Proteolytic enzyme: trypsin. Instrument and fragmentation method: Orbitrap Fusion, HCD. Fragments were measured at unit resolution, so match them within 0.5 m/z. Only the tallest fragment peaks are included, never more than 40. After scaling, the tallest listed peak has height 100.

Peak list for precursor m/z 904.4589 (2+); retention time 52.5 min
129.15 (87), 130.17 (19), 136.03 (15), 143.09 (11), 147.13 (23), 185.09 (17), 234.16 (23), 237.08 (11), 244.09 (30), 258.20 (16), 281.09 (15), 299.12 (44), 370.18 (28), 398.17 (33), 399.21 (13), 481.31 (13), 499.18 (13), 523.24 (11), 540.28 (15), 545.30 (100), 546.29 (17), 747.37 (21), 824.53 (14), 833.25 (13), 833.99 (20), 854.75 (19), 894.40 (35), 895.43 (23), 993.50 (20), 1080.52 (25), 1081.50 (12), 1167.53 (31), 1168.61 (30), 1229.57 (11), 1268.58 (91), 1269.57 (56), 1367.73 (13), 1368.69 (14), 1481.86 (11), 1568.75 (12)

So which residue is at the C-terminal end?
Lysine (K)

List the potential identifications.
* AAPSNVTSSVFSDPTISK (prob. 0.99)

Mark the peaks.
129.15	y1-H2O+
143.09	b2+
147.13	y1+
234.16	y2+
299.12	a4+
523.24	b6-NH3+
540.28	b6+
545.30	y5+
546.29	y5+ isotope
747.37	y7+
824.53	y16-H2O++
833.25	y16++
894.40	y8+
993.50	y9+
1080.52	y10+
1081.50	y10+ isotope
1167.53	y11+
1268.58	y12+
1269.57	y12+ isotope
1367.73	y13+
1481.86	y14+
1568.75	y15+

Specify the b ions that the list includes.
b2 and b6.